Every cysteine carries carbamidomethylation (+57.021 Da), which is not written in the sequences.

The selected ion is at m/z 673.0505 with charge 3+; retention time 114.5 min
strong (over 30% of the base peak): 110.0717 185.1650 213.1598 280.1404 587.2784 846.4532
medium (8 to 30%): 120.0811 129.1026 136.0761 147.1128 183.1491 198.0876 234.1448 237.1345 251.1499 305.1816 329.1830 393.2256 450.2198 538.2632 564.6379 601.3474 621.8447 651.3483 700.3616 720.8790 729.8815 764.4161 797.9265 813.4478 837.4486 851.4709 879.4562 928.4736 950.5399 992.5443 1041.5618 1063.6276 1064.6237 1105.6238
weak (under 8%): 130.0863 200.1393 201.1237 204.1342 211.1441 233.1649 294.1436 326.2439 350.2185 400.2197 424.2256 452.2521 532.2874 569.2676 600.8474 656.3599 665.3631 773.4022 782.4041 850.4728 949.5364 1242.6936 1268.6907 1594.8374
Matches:
#1 VLLPPTQNILDLIHSESK (confident, 99%)
Molecular formula: C91H153N23O28; Mass error: +2.0 ppm; Backbone bonds with an ion: 12 of 17; Protein match: FAS1 domain-containing protein (GEV33_005403, A0A8J6LCP7); Organism: Tenebrio molitor; Neutral mass: 2016.130 Da; Residues whose order the peaks leave open: V1-L2, P5-Q7, N8-I9, S15-E16
Peak labels: y1 (147.1128); y2 (234.1448); y4 (450.2198); y5 (587.2784); y5(2+) (294.1436); y6 (700.3616); y7 (813.4478); y8 (928.4736); y9 (1041.5618); y11 (1268.6907); y14 (1594.8374); y14(2+) (797.9265); y15(2+) (846.4532); y15(3+) (564.6379); b2 (213.1598); b3 (326.2439); y1-H2O (129.1026); y1-NH3 (130.0863); y5-H2O (569.2676); y15-H2O(2+) (837.4486); y17-H2O(2+) (950.5399); a2 (185.1650); internal LP-CO (183.1491); internal LP (211.1441); internal IH (251.1499); internal PPTQN (538.2632); internal PPTQNI (651.3483); Imm-H (110.0717)

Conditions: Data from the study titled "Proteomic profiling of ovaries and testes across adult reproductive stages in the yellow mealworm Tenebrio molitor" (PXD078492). The sample analysed here came from Tenebrio molitor. Recorded for this sample: material: ovary; time: 1 days post-eclosion. Proteins were subjected to digestion with trypsin. Spectra were acquired by HCD fragmentation; the instrument was Q Exactive HF.